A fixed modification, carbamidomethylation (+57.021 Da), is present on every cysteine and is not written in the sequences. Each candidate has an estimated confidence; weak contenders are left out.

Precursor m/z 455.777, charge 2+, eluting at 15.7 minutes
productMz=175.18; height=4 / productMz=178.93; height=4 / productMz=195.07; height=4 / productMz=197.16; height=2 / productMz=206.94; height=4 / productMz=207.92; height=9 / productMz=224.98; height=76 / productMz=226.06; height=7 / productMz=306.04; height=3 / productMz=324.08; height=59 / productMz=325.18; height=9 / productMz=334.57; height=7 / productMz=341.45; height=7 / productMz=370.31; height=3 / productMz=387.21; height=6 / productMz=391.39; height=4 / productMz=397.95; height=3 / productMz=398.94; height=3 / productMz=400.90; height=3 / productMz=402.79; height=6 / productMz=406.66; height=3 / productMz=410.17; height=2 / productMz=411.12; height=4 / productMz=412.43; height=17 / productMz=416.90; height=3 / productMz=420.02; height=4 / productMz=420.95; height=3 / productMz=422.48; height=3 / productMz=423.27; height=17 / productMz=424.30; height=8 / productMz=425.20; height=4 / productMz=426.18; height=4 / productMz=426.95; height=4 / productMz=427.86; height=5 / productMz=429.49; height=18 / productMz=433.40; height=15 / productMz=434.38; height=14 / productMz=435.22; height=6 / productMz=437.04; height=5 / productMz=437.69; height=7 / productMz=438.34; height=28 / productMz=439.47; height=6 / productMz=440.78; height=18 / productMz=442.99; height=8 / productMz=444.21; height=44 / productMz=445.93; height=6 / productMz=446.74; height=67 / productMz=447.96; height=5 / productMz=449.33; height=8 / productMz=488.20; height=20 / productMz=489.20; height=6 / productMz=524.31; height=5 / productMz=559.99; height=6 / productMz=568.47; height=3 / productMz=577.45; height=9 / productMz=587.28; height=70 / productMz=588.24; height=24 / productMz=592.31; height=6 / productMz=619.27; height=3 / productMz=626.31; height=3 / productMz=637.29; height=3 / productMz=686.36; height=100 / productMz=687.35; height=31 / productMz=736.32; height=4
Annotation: b2-18 at 206.94, b2 at 224.98, b3-18 at 306.04, b3 at 324.08, y3 at 387.21, y7(2+) at 412.43, b4 at 423.27, precursor-18(2+) at 446.74, y4 at 488.20, y4 isotope at 489.20, b5 at 524.31, y5 at 587.28, y5 isotope at 588.24, b6-18 at 619.27, b6 at 637.29, y6 at 686.36, y6 isotope at 687.35, b7 at 736.32
Peptide call: SHVVTIVR
Estimated confidence: confident, 99%
PTMs: none | Chemical formula: C40H71N13O11 | Intensity explained: 60% | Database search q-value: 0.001 | Neutral mass: 909.539 Da | Order not shown by the fragments: none

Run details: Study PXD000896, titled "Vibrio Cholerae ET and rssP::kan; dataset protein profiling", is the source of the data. The sample under study is from Vibrio cholerae. The study asks how the rhomboid-like protease rhombosortase (RssP) affects the release of GlyGly-CTERM proteins such as the serine protease VesB by Vibrio cholerae. Culture supernatants of wild type and an rssP::kan insertion mutant grown in LB were pooled from three experiments, separated by SDS-PAGE into ten gel segments and compared by spectral counting. The sample: strain: N16961 (El Tor O1); material: culture supernatant; genotype: wild type; medium: LB broth; fraction: gel segment 10. The protein sample was treated with trypsin for digestion. Instrument | LTQ Orbitrap Velos. Low-resolution MS/MS; allow 0.5 m/z on fragment masses.